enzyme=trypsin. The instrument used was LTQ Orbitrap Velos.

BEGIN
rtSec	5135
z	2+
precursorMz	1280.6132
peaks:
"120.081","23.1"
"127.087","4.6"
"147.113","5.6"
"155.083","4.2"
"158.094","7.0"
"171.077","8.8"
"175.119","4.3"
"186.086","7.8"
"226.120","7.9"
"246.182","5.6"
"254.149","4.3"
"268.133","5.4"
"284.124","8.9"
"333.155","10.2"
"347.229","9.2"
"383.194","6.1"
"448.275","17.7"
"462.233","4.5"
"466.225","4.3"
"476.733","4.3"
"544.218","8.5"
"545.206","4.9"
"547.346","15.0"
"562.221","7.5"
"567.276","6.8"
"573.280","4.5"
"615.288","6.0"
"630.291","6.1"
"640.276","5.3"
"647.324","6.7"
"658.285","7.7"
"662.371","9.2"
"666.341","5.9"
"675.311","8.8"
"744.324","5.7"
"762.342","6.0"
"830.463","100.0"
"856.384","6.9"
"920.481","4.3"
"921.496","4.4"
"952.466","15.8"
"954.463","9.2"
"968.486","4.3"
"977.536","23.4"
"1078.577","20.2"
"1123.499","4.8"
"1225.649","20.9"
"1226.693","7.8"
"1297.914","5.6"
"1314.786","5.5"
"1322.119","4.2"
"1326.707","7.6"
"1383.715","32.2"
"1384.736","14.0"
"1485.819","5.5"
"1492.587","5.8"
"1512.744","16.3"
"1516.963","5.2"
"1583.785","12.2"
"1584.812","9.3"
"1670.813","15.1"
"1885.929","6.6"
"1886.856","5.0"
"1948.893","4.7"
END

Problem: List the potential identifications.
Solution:
#1 NAFGDGLSQSAEGTFTFPADVTTVK (high)

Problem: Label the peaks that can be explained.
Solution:
* 120.08 = imm. F
* 147.11 = y1
* 158.09 = a2
* 186.09 = b2
* 246.18 = y2
* 284.12 = PAD internal
* 333.16 = b3
* 347.23 = y3
* 383.19 = PADV internal
* 448.28 = y4
* 544.22 = b6-H2O
* 545.21 = b6-NH3
* 547.35 = y5
* 562.22 = b6
* 658.29 = b7-NH3
* 662.37 = y6
* 675.31 = b7
* 744.32 = b8-H2O
* 762.34 = b8
* 830.46 = y8
* 977.54 = y9
* 1078.58 = y10
* 1225.65 = y11
* 1326.71 = y12
* 1383.72 = y13
* 1512.74 = y14
* 1583.79 = y15
* 1670.81 = y16
* 1885.93 = y18

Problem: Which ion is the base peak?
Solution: You are looking at y8 at m/z 830.463, which corresponds to the last 8 residues (PADVTTVK), charge 1+.

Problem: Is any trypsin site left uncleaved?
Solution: No missed cleavages.

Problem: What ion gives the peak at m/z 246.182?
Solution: The peak at m/z 246.182 is the ion y2, which here means the last 2 residues (VK), charge 1+.

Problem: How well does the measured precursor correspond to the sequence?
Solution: The m/z calculates to 1280.6137, so the error is -0.4 ppm.